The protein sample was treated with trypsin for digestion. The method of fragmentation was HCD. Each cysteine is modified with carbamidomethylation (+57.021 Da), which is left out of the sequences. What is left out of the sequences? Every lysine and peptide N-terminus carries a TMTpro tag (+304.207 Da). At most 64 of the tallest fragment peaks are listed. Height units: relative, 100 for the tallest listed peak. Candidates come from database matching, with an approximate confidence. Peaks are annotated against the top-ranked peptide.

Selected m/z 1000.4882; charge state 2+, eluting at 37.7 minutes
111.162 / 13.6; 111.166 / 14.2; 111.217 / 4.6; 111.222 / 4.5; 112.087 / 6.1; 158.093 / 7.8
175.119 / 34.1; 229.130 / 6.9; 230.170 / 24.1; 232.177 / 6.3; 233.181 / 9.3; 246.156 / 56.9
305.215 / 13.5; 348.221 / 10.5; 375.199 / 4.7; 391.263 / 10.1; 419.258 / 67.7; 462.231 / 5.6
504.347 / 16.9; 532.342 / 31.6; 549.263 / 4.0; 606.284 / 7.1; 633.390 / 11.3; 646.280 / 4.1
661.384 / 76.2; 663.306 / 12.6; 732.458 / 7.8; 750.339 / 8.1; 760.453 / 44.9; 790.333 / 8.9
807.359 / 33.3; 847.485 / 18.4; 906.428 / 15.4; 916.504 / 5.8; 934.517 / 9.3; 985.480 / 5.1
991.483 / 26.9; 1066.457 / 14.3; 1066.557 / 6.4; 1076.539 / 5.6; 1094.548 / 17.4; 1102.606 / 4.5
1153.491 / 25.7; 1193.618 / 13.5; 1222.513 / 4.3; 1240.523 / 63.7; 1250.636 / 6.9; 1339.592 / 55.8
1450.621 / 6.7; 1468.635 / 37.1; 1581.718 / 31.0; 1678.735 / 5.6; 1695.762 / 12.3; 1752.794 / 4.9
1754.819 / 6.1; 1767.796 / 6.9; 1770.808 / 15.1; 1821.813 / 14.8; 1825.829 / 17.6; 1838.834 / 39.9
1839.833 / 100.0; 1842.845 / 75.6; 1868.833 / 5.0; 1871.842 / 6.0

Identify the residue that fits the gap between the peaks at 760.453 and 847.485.
The peaks are 87.032 apart, matching serine (S) with residue mass 87.032.

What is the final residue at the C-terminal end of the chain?
The residue is arginine (R).

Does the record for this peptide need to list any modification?
None.

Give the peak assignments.
175.12: y1+ +R, 246.16: y2+ +A, 375.20: y3+ +E, 462.23: y4+ +S, 549.26: y5+ +S, 606.28: y6+ +G, 663.31: y7+ +G, 750.34: y8+ +S, 807.36: y9+ +G, 906.43: y10+ +V, 1066.46: y11+ +C, 1153.49: y12+ +S, 1240.52: y13+ +S, 1339.59: y14+ +V, 1468.64: y15+ +E, 1581.72: y16+ +L, 419.26: b1+ +N, 532.34: b2+ +L, 661.38: b3+ +E, 760.45: b4+ +V, 847.49: b5+ +S, 934.52: b6+ +S, 1094.55: b7+ +C, 1193.62: b8+ +V, 1250.64: b9+ +G, 1754.82: b15+, 158.09: y1-NH3+, 229.13: y2-NH3+, 646.28: y7-NH3+, 790.33: y9-NH3+, 1222.51: y13-H2O+, 1450.62: y15-H2O+, 916.50: b6-H2O+, 1076.54: b7-H2O+, 391.26: a1+, 504.35: a2+, 633.39: a3+, 732.46: a4+, 1066.56: a7+, 991.48: precursor-H2O++, 112.09: imm(R-NH3), 305.22: whole tag

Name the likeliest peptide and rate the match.
#1 NLEVSSCVGSGGSSEAR 99%

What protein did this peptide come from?
182 kDa tankyrase-1-binding protein (TNKS1BP1, Q9C0C2, Homo sapiens), residues 1169 to 1185.

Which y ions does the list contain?
y1, y2, y3, y4, y5, y6, y7, y8, y9, y10, y11, y12, y13, y14, y15 and y16.

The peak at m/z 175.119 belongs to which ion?
m/z 175.119 represents y1+, namely the last residue (R), charge 1+.

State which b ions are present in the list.
b1, b2, b3, b4, b5, b6, b7, b8, b9 and b15.